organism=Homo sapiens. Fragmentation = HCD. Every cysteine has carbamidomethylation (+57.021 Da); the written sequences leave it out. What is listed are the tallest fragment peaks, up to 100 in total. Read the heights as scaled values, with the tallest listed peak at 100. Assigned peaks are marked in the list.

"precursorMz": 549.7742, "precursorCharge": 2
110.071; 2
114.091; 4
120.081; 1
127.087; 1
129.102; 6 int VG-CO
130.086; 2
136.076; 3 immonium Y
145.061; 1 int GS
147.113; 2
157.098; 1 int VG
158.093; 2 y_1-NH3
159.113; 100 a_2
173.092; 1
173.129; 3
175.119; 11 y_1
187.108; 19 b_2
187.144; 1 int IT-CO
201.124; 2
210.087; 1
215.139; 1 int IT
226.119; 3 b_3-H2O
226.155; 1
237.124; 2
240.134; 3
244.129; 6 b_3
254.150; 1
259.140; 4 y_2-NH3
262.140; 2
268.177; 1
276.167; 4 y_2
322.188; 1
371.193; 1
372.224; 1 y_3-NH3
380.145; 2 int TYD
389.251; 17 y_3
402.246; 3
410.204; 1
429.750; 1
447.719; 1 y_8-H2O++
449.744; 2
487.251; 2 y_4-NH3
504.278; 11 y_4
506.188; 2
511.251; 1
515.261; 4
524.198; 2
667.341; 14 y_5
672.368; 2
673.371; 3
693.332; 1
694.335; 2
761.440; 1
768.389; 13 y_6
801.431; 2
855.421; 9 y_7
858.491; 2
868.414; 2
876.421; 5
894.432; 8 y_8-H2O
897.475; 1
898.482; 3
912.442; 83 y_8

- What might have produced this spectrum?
  SVGSTYDITR
Confidence in the match: near certain, 99%

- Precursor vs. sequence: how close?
  Calculated m/z 549.7749 implies an error of -1.3 ppm.

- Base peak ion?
  The signal at m/z 159.113 is annotated a_2: the first 2 residues (SV), charge 1+, minus CO.

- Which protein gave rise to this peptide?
  Protein PRRC1 (PRRC1, Q96M27), residues 134 to 143.

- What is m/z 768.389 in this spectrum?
  That's y_6 at m/z 768.389, in other words the last 6 residues (TYDITR), charge 1+.